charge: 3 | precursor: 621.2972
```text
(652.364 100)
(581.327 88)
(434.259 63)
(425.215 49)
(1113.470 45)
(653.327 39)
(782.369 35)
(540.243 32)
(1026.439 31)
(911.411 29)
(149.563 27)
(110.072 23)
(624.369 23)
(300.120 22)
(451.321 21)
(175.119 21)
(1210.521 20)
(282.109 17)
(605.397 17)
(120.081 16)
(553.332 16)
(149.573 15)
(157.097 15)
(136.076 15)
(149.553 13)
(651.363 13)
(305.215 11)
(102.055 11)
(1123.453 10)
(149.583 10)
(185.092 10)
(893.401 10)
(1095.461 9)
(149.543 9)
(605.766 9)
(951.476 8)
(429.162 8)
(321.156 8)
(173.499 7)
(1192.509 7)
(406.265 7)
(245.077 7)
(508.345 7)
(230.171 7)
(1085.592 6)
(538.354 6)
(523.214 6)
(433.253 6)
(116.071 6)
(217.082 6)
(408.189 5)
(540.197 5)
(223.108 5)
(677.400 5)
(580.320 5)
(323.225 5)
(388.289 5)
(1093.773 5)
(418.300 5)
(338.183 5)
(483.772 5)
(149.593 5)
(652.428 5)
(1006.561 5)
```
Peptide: (+304.21)-EFAPSDEELDSYR - 0.99
Formula: C75[13C]7H121N17[15N]2O30
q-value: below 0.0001
Taxon: Mus musculus
Marked peaks: [(102.06, "imm(E)"), (120.08, "imm(F)"), (136.08, "imm(Y)"), (157.10, "int(PS-CO)"), (175.12, "y1"), (185.09, "int(PS)"), (217.08, "int(DE-CO)"), (245.08, "int(DE)"), (282.11, "int(PSD-H2O)"), (300.12, "int(PSD)"), (305.22, "whole tag"), (321.16, "y2-NH3"), (338.18, "y2"), (406.27, "a1"), (408.19, "y3-NH3"), (425.22, "y3"), (429.16, "int(PSDE)"), (434.26, "b1"), (523.21, "y4-NH3"), (540.24, "y4"), (553.33, "a2"), (581.33, "b2"), (605.77, "y10(2+)"), (624.37, "a3"), (652.36, "b3"), (653.33, "y5"), (782.37, "y6"), (893.40, "y7-H2O"), (911.41, "y7"), (951.48, "b6"), (1026.44, "y8"), (1095.46, "y9-H2O"), (1113.47, "y9"), (1192.51, "y10-H2O"), (1210.52, "y10")]

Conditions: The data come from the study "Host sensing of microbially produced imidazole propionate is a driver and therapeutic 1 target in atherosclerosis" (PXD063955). This sample is of Mus musculus origin. Digestion of the proteins employed trypsin. Note that the data were acquired on Orbitrap Fusion with HCD fragmentation.